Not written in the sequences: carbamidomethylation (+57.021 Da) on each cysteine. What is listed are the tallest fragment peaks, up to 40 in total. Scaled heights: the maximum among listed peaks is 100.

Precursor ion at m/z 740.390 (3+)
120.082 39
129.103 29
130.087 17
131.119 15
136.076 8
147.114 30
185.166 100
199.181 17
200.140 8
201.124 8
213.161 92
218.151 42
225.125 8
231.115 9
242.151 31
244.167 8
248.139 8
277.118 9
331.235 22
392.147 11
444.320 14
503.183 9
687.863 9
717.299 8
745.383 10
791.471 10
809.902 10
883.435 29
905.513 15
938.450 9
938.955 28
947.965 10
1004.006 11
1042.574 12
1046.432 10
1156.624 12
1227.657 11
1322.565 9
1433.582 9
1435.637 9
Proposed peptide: VLIQFEDFANHNAFELLAK
Assignment confidence: 99%
Could also be: -
PTMs: none | Observed mass: 2218.148 Da
Explained peaks:
120.082 → imm. F
129.103 → y1-H2O
130.087 → y1-NH3
147.114 → y1
185.166 → a2
200.140 → y2-H2O
201.124 → y2-NH3
213.161 → b2
218.151 → y2
242.151 → internal-IQ
277.118 → internal-FE
331.235 → y3
392.147 → internal-FED
444.320 → y4
687.863 → y12++
745.383 → y13++
791.471 → y7
809.902 → y14++
883.435 → y15++
905.513 → y8
938.955 → y16-NH3++
1004.006 → y17++
1042.574 → y9
1156.624 → y10
1227.657 → y11

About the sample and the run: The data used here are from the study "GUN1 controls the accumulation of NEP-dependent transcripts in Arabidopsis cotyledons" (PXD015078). Origin (species): Arabidopsis thaliana. Conditions of this sample: strain: Col-0; genotype: wild type; material: seedlings (cotyledons); treatment: none (no lincomycin); time: 6 days after sowing; extract: soluble protein fraction. Proteolysis was carried out with trypsin. Mass spectrometer used: Q Exactive.